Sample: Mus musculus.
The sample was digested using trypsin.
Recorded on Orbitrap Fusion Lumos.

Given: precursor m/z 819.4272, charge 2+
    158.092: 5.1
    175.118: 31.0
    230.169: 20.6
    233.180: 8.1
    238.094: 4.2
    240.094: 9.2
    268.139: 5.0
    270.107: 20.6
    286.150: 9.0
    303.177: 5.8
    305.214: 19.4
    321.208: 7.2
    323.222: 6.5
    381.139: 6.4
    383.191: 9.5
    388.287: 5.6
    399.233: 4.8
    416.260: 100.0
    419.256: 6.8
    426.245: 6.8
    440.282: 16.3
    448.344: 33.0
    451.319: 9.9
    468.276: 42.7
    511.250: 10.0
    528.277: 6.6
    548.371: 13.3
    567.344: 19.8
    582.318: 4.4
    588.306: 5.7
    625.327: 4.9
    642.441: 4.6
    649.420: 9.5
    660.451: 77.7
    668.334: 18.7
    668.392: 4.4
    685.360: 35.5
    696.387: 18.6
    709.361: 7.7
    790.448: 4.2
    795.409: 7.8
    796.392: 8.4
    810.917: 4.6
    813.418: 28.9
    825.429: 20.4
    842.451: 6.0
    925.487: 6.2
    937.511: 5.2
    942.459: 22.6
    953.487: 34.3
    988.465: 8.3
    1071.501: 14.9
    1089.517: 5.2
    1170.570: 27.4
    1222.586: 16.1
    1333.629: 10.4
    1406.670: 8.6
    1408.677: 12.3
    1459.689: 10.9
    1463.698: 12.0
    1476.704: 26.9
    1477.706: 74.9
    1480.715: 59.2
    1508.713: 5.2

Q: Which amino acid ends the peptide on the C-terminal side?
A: Arginine, R.

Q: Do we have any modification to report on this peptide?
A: Yes. The peptide carries the following: a TMTpro tag on the N-terminus and deamidation on N8.

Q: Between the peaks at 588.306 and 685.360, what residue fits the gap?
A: A residue mass of 97.053, that of proline (P), matches the observed gap of 97.054.

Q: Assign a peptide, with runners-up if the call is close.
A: [TMTpro]-YVEEQPGN[Deamidated]LQR
Confidence: almost certain
Other contenders: none found

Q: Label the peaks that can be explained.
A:
mz,ion
158.092,y1-NH3
175.118,y1
270.107,int. PGN[Deamidated]
286.150,y2-NH3
303.177,y2
305.214,cleaved tag
383.191,int. PGN[Deamidated]L
399.233,y3-NH3
416.260,y3
440.282,a1
468.276,b1
511.250,int. PGN[Deamidated]LQ
567.344,b2
588.306,y5
668.334,y6-NH3
668.392,a3
685.360,y6
696.387,b3
796.392,y7-NH3
810.917,p-NH3^2
813.418,y7
825.429,b4
925.487,a5
942.459,y8
953.487,b5
1071.501,y9
1170.570,y10
1222.586,b8

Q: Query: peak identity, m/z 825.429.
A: That's b4 at m/z 825.429, in other words the first 4 residues (YVEE), charge 1+.